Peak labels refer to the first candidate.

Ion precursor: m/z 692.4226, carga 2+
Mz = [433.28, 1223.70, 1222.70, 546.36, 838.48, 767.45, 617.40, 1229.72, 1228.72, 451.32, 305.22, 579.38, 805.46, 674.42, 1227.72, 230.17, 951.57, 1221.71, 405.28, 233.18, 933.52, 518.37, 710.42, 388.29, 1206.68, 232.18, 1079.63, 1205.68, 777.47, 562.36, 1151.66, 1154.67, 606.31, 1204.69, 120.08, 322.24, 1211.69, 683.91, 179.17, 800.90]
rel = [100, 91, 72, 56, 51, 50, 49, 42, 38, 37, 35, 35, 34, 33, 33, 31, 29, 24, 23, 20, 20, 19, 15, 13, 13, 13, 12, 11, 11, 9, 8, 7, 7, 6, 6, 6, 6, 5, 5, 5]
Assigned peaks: {"305.22": "tag ion", "405.28": "a1", "433.28": "b1", "451.32": "y1", "518.37": "a2", "546.36": "b2", "562.36": "y2-NH3", "579.38": "y2", "617.40": "b3", "674.42": "b4", "683.91": "prec-NH3++", "710.42": "y3", "767.45": "y4", "777.47": "a5", "805.46": "b5", "838.48": "y5", "933.52": "b6", "951.57": "y6"}
Candidate: [TMTpro]-QIAGMQK[TMTpro]
Reliability: 0.99
Theoretical neutral mass: 1382.8201 Da | Error: +7.6 ppm | Explained intensity: 57% | Bonds covered: 6 of 6 | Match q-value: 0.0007 | Protein: PTB domain-containing engulfment adapter protein 1 (Gulp1, Q8K2A1) | Residues: 165-171 | Measured neutral mass: 1382.831 Da | Order taken from the database: none

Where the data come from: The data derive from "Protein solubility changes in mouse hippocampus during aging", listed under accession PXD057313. Source organism: Mus musculus. Sample conditions: run type: fraction series; material: hippocampus; fraction: 8. Enzyme: trypsin. Instrument: Orbitrap Exploris 480, HCD.